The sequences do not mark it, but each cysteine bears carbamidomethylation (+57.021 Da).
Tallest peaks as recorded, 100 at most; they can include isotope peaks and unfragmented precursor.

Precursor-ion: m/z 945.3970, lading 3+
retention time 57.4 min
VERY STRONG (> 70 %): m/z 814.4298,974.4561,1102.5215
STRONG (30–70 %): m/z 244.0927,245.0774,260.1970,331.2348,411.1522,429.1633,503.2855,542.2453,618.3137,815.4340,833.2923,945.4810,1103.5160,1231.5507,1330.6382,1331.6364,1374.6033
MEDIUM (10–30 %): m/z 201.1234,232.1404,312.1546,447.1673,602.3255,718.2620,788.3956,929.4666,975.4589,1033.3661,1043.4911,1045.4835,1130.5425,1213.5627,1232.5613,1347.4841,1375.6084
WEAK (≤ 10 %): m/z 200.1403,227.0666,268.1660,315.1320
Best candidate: SSGGQDDADAEDQAIDESNDPVDGDAKL
Confidence: 0.90
PTMs: none
Calculated monoisotopic mass: 2833.1646 Da
Precursor mass error: +1.6 ppm
Cleavages seen: 13 of 27
Residues the ladder does not order: S1-A8, A10-E11, D12-A14, D16-E17, P21-V22, G24-D25, K27-L28
Marked peaks: 814.43 y8+, 331.23 y3+, 503.29 y5+, 815.43 y8+ isotope, 1374.60 y13+, 618.31 y6+, 260.20 y2+, 833.29 b9+, 244.09 int(GDA), 1375.61 y13+ isotope, 1033.37 b11+, 929.47 y9+, 1130.54 y11+, 1347.48 b14+, 718.26 b8+, 1043.49 y10+, 312.15 int(DPV), 315.13 int(DQA)
Probably co-isolated: DETTIVEGAGEADQIEGR (2+), giving 232.14 y2+, 245.08 b2+, 602.33 y5+, 788.40 y7+, 974.46 y9+, 1231.55 y12+

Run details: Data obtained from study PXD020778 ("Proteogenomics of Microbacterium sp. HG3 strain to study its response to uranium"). The sample was prepared from Microbacterium sp. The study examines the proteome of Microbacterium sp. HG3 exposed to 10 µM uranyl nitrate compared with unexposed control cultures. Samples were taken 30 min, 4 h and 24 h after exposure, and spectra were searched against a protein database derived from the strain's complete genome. Digestion: trypsin. For these measurements the instrument was Q Exactive HF.